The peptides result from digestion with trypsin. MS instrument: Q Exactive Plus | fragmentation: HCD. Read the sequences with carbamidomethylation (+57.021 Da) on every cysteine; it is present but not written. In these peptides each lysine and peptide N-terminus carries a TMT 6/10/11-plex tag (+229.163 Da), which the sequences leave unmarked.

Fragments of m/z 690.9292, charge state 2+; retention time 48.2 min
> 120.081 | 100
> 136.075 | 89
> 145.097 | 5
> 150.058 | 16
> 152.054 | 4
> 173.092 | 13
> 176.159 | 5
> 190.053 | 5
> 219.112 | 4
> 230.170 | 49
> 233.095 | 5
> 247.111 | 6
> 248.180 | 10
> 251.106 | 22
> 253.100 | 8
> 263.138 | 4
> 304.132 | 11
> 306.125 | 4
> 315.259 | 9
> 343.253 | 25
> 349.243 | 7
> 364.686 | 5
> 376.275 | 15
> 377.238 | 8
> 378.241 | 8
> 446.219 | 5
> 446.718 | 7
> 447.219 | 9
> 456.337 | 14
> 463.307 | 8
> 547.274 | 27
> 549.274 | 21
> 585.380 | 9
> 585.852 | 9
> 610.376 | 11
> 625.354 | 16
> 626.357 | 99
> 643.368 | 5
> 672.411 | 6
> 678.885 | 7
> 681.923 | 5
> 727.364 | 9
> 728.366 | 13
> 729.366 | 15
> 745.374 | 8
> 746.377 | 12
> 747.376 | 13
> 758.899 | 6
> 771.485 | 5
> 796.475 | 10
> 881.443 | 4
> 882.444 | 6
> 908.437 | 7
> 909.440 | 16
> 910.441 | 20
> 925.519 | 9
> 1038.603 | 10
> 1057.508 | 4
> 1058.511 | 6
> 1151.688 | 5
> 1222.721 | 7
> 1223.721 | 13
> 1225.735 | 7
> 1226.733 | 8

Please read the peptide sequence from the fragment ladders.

In neutral form, the 2+ precursor at m/z 690.9292 has a mass of 1379.844 Da.

Reading the y ions from the C-terminus, with water plus a proton (19.018) as the start:
y1 376.275: +357.257 = K(+229.16)
y2 463.307: +87.032 = S
y3 610.376: +147.069 = F
y 796.475: +186.099 = a gap consistent with W, or S + V
y 925.519: +129.044 = E
y 1038.603: +113.084 = L/I
Spacing between the final y ion and MH+: 342.25 = L/I with the terminal +229.16

For the b series, read from the N-terminus and start from a proton (1.007):
b1 343.253: +342.246 = L/I with the terminal +229.16
b2 456.337: +113.084 = L/I
b3 585.380: +129.043 = E
b4 672.411: +87.031 = S
b5 771.485: +99.074 = V
Last b -> MH+ - H2O (whole peptide): 591.36 = a gap, left open

The match is LIESVFSK (calculated mass 1379.843 Da). These steps cannot tell L from I.

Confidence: 0.99
Annotated peaks: {"y1+": 376.275, "y2+": 463.307, "y3+": 610.376, "y5+": 796.475, "y6+": 925.519, "y7+": 1038.603, "b1+": 343.253, "b2+": 456.337, "b3+": 585.380, "b4+": 672.411, "b5+": 771.485, "a1+": 315.259, "p-H2O++": 681.923, "imm. F": 120.081, "intact tag": 230.170}